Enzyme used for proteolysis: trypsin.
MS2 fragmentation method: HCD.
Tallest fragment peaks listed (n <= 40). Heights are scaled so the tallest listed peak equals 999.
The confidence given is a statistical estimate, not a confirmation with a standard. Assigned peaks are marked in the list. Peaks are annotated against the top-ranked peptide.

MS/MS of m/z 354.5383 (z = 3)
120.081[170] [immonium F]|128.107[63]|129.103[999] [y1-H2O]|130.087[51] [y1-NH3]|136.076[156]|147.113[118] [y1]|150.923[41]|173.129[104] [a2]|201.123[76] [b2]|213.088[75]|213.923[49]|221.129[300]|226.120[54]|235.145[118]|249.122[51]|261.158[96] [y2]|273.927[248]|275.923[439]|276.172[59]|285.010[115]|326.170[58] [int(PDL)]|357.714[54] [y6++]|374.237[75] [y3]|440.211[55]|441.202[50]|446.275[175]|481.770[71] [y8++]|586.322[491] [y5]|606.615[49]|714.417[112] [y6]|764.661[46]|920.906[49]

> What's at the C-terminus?
K, that is, lysine.

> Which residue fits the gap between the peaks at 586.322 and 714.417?
Observed difference: 128.095. Matching residue: lysine (K). Residue mass: 128.095.

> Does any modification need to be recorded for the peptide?
Nope.

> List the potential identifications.
VTFKPDLNK (confidence 99%)

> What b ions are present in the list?
b2.

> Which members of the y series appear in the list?
y1, y2, y3, y5, y6 and y8.

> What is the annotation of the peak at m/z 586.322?
That's y5 at m/z 586.322, in other words the last 5 residues (PDLNK), charge 1+.

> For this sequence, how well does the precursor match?
The m/z calculates to 354.5378, so the error is +1.3 ppm.